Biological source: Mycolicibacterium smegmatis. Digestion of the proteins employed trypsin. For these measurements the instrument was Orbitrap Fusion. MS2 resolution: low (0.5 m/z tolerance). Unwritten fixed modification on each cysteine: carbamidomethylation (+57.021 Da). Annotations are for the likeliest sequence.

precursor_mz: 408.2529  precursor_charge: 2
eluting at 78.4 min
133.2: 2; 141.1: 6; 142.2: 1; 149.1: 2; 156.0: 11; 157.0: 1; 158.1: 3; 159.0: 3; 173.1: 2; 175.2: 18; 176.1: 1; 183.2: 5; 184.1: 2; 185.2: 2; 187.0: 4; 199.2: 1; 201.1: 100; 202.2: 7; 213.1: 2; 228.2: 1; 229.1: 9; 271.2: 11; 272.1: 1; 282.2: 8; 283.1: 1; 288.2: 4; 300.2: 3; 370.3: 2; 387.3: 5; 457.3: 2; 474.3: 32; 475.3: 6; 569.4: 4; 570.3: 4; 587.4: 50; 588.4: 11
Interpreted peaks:
158.1  y1-NH3
175.2  y1
201.1  a2
229.1  b2
271.2  y2-NH3
288.2  y2
370.3  y3-NH3
387.3  y3
474.3  y4
475.3  y4 iso1
569.4  y5-H2O
587.4  y5
588.4  y5 iso1
Peptide: DILSVLR (almost certain, 99%)
Calculated monoisotopic mass: 814.4913 Da | Precursor error: -0.0 ppm | Explained intensity: 78% | Cleavages seen: 5 of 6 | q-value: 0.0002 | Order taken from the database: D1-I2